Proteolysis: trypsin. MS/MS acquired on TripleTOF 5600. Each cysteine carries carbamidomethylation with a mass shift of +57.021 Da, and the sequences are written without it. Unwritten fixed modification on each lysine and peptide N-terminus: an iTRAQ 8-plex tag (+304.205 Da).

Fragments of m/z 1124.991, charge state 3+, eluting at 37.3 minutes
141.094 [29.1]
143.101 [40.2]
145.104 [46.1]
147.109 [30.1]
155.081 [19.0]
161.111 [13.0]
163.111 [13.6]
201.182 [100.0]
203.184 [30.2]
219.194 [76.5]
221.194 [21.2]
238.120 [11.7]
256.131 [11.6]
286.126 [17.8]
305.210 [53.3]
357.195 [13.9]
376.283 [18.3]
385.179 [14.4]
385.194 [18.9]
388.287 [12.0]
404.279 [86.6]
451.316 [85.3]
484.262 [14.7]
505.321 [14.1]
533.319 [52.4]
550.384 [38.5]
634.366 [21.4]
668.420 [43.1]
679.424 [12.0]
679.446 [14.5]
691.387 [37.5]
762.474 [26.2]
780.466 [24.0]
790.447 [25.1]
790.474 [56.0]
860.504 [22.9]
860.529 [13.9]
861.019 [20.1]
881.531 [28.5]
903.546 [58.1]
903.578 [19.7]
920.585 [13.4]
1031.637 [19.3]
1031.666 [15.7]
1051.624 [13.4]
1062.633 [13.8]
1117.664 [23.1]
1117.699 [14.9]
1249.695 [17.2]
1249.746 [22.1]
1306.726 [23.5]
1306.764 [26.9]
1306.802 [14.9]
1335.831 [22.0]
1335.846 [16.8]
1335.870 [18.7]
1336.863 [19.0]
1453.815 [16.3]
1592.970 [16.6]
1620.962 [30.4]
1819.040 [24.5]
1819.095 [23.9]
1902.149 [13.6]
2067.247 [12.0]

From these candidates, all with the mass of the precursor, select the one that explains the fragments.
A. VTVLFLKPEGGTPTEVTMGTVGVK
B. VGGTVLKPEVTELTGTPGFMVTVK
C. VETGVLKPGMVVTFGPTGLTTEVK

C, peptide VETGVLKPGMVVTFGPTGLTTEVK.

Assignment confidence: 0.99
Identified fragments:
155.081  internal-PG
305.210  cleaved tag
376.283  a1
404.279  b1
451.316  y1
505.321  a2
533.319  b2
550.384  y2
634.366  b3
668.420  b7++
679.424  y3
691.387  b4
762.474  y4-H2O
780.466  y4
790.474  b5
860.529  b11++
881.531  y5
903.546  b6
1051.624  y7
1062.633  b15++
1249.746  y9
1306.764  y10
1335.846  b7
1453.815  y11
1592.970  a10
1620.962  b10
1819.095  b12
1902.149  b13-H2O
2067.247  b14